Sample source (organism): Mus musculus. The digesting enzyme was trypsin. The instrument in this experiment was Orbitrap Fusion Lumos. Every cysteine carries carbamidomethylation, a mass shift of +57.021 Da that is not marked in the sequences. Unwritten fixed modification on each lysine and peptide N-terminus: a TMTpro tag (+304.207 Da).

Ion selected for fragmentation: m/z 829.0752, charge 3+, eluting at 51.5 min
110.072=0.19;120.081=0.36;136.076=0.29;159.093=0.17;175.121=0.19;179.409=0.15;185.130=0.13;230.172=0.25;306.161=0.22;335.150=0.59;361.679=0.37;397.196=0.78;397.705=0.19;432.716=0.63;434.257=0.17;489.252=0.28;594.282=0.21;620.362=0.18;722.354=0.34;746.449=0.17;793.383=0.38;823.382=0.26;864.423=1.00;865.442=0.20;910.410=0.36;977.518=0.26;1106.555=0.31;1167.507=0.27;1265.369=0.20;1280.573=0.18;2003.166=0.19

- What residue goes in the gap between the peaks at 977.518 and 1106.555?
  gap=129.037; residue=glutamate (E); residue mass=129.043

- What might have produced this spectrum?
  - ECQAALEVLQESPLYDCR (confidence 99%)

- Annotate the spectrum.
  175.12 (y1) | 335.15 (y2) | 823.38 (y6) | 910.41 (y7) | 1167.51 (y9) | 1280.57 (y10) | 434.26 (b1) | 594.28 (b2) | 722.35 (b3) | 793.38 (b4) | 864.42 (b5) | 977.52 (b6) | 1106.56 (b7) | 185.13 (internal AL) | 136.08 (Y immonium)

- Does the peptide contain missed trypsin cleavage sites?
  No, none.

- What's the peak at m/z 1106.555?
  m/z 1106.555 represents b7, namely the first 7 residues (ECQAALE), charge 1+.

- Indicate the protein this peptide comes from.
  GDNF family receptor alpha-2 (Gfra2, O08842), residues 77 to 94.